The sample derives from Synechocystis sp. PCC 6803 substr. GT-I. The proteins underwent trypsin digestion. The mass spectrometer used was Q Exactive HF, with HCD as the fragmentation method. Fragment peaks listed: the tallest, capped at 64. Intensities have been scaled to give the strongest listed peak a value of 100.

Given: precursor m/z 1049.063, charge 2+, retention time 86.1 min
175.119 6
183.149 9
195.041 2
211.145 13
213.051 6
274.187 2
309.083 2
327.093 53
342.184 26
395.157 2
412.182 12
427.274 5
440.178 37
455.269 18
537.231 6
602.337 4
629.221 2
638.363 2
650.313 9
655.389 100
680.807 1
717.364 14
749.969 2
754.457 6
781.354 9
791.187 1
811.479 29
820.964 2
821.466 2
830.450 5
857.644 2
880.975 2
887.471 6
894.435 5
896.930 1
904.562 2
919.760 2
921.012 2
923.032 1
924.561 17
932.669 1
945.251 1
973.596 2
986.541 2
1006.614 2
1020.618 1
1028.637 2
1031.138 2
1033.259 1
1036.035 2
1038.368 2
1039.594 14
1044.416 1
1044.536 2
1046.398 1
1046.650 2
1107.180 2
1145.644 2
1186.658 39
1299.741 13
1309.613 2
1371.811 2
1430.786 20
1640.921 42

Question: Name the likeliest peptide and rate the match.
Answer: DNNIPIMIFDLGVPGNIVR
Posterior probability: 98%
Runners-up: none found

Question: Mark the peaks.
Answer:
655.389: y6
327.093: b3-NH3
1640.921: y15
1186.658: y11
440.178: b4-NH3
811.479: y8
342.184: int(PIM)
1430.786: y13
455.269: int(IPIM)
924.561: y9
717.364: int(PIMIFD)
1039.594: y10
211.145: int(IP)
1299.741: y12
183.149: int(IP-CO)
781.354: b7-NH3
650.313: b6-NH3
213.051: b2-NH3
537.231: b5-NH3
754.457: y7
175.119: y1
894.435: b8-NH3
602.337: int(PIMIF)
821.466: y15^2 isotope
274.187: y2
820.964: y15^2
638.363: y6-NH3

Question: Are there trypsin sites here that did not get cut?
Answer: None.

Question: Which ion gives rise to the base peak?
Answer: The signal at m/z 655.389 is annotated y6: the last 6 residues (PGNIVR), charge 1+.

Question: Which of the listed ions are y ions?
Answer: y1, y2, y6, y7, y8, y9, y10, y11, y12, y13 and y15.